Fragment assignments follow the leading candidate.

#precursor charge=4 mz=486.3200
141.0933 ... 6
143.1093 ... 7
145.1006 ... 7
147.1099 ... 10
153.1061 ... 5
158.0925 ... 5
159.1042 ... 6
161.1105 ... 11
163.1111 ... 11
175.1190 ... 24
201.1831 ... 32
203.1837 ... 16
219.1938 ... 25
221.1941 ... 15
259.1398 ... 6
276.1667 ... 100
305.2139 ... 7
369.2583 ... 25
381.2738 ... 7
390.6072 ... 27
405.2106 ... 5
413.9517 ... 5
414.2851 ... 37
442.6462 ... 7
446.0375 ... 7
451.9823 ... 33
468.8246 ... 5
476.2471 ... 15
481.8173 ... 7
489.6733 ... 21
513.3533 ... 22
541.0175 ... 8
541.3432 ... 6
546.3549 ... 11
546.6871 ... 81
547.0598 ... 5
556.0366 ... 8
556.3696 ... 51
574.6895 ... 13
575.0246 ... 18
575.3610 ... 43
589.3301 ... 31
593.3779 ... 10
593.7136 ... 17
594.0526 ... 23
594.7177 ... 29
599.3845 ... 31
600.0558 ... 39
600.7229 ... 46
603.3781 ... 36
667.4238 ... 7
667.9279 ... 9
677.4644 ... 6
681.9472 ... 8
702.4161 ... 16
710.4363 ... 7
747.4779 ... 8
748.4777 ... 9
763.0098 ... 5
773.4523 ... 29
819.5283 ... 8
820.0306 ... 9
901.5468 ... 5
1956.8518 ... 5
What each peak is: 175.1190 y1 | 276.1667 y2 | 405.2106 y3 | 476.2471 y4 | 589.3301 y5 | 702.4161 y6 | 773.4523 y7 | 603.3781 y8++ | 369.2583 b1++ | 390.6072 b2+++ | 414.2851 b3+++ | 677.4644 b4++ | 451.9823 b4+++ | 489.6733 b5+++ | 513.3533 b6+++ | 556.3696 b7+++ | 158.0925 y1-NH3 | 259.1398 y2-NH3 | 481.8173 precursor-H2O++++ | 305.2139 whole tag
First choice: [+304.2054]-K[+304.2054]K[+304.2054]AILAETR
Confidence in the match: very high, 99%
Runners-up: -
Chemical formula: C66[13C]21H156N23[15N]3O22
Calculated monoisotopic mass: 1941.2503 Da
Precursor error: +0.3 ppm
Measured neutral mass: 1941.251 Da
Residues the ladder does not order: none

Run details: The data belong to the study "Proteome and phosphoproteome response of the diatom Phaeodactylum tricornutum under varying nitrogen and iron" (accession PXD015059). Material from Phaeodactylum tricornutum was analysed. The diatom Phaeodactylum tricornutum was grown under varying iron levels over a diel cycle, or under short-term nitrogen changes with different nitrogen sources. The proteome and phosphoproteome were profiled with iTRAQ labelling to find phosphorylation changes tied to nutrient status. Measured on LTQ Orbitrap Velos.